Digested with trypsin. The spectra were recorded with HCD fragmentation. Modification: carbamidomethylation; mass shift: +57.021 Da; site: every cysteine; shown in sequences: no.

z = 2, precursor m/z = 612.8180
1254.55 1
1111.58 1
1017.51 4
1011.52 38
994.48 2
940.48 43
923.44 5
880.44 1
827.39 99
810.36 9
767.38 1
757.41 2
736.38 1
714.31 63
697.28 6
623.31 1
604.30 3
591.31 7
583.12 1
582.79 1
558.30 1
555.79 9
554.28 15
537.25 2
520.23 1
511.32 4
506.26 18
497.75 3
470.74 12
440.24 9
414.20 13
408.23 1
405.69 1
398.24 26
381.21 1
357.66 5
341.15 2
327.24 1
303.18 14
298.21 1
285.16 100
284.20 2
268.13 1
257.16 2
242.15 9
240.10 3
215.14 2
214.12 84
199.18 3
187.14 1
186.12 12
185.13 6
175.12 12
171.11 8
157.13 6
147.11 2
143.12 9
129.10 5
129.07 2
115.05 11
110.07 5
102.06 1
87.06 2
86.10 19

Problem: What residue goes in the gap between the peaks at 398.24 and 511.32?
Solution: The gap comes to 113.08. The residue that fits is leucine or isoleucine (L/I), residue mass 113.08.

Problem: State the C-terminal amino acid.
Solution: R, that is, arginine.

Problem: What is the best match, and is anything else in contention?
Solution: [+43.0058]-AVAILCNHQR - 0.99

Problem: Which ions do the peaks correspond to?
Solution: 86.10: Imm-L/I, 87.06: a(1), 110.07: Imm-H, 115.05: b(1), 143.12: int VA-28, 157.13: int AI-28, 171.11: int VA, 175.12: y(1), 185.13: int AI, 186.12: a(2), 214.12: b(2), 257.16: a(3), 284.20: int VAI, 285.16: b(3), 298.21: int AIL, 303.18: y(2), 357.66: y(5)^2, 398.24: b(4), 405.69: y(6)-17^2, 414.20: y(6)^2, 440.24: y(3), 470.74: y(7)^2, 497.75: y(8)-17^2, 506.26: y(8)^2, 511.32: b(5), 537.25: y(4)-17, 554.28: y(4), 555.79: y(9)^2, 604.30: precursor-17^2, 697.28: y(5)-17, 714.31: y(5), 810.36: y(6)-17, 827.39: y(6), 923.44: y(7)-17, 940.48: y(7), 994.48: y(8)-17, 1011.52: y(8)

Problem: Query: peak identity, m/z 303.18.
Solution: The peak at m/z 303.18 comes from y(2), that is, the last 2 residues (QR), charge 1+.